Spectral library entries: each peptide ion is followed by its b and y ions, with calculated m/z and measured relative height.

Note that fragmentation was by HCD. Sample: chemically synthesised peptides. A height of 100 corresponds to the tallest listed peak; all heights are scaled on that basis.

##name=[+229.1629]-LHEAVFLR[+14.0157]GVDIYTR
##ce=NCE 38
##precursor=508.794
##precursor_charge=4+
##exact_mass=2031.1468
|M/Z|relative abundance|annotation|
|:---|:---|:---|
|175.119|26|y1|
|240.660|74|b2^2|
|276.167|8|y2|
|305.182|97|b3^2|
|340.700|60|b4^2|
|343.254|93|b1|
|390.234|7|b5^2|
|439.230|17|y3|
|480.313|100|b2|
|494.287|3|b11^3|
|497.277|7|y8^2|
|552.314|53|y4|
|553.819|21|y9^2|
|563.974|2|y14^3|
|609.356|19|b3|
|627.354|86|y10^2|
|667.341|12|y5|
|676.888|57|y11^2|
|680.393|15|b4|
|712.406|64|y12^2|
|740.927|18|b11^2|
|766.409|3|y6|
|776.928|24|y13^2|
|779.461|4|b5|
|797.469|2|b12^2|
|823.431|24|y7|

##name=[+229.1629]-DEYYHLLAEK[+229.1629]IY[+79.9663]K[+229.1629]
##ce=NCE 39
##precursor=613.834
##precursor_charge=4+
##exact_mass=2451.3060
|M/Z|relative abundance|annotation|
|:---|:---|:---|
|345.197|5|b1|
|376.276|7|y1|
|469.216|100|b5^2|
|474.240|16|b2|
|525.758|28|b6^2|
|545.327|16|y4^2|
|551.656|8|y9^3|
|574.315|3|b10^3|
|582.300|7|b7^2|
|609.849|14|y5^2|
|612.010|1|b11^3|
|617.819|4|b8^2|
|619.305|9|y2|
|637.303|43|b3|
|645.367|59|y6^2|
|682.340|2|b9^2|
|701.909|81|y7^2|
|732.389|7|y3|
|758.451|40|y8^2|
|800.366|82|b4|
|826.981|4|y9^2|
|937.425|6|b5|

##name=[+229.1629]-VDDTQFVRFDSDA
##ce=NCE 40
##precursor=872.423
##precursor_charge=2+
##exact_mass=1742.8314
|M/Z|relative abundance|annotation|
|:---|:---|:---|
|205.082|6|y2|
|329.239|35|b1|
|444.266|64|b2|
|559.292|100|b3|
|595.822|17|b8^2|
|660.340|32|b4|
|710.310|12|y6|
|726.870|41|b10^2|
|770.386|14|b11^2|
|788.399|85|b5|
|809.379|8|y7|
|827.899|18|b12^2|
|935.467|42|b6|
|956.447|6|y8|
|1034.536|12|b7|
|1084.506|5|y9|
|1185.553|38|y10|
|1300.580|16|y11|
|1415.607|8|y12|

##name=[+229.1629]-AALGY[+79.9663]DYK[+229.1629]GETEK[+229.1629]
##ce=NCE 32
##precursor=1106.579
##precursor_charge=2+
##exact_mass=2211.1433
|M/Z|relative abundance|annotation|
|:---|:---|:---|
|301.207|46|b1|
|372.244|61|b2|
|376.276|81|y1|
|485.328|56|b3|
|505.318|19|y2|
|542.350|26|b4|
|606.366|41|y3|
|656.879|47|y7^2|
|735.409|11|y4|
|785.380|9|b5|
|792.430|56|y5|
|803.900|12|b10^2|
|864.418|16|y10^2|
|900.407|100|b6|
|918.945|20|b12^2|
|920.960|22|y11^2|
|956.479|41|y12^2|
|1063.470|14|b7|
|1149.688|11|y6|
|1312.751|80|y7|
|1420.728|13|b8|
|1427.778|8|y8|
|1606.792|13|b10|
|1727.829|20|y10|
|1911.951|10|y12|

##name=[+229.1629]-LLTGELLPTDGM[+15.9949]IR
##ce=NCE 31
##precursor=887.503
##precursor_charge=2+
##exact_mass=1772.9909
|M/Z|relative abundance|annotation|
|:---|:---|:---|
|175.119|21|y1|
|288.203|5|y2|
|343.254|61|b1|
|456.338|52|b2|
|492.260|83|y4|
|557.386|28|b3|
|607.287|1|y5|
|614.407|9|b4|
|708.334|1|y6|
|743.450|36|b5|
|805.387|40|y7|
|856.534|57|b6|
|918.471|16|y8|
|969.618|100|b7|
|1031.555|14|y9|
|1160.598|2|y10|
|1167.719|3|b9|
|1217.620|15|y11|
|1282.746|68|b10|
|1318.667|21|y12|
|1339.767|2|b11|
|1431.751|22|y13|
|1486.802|3|b12|
|1599.886|2|b13|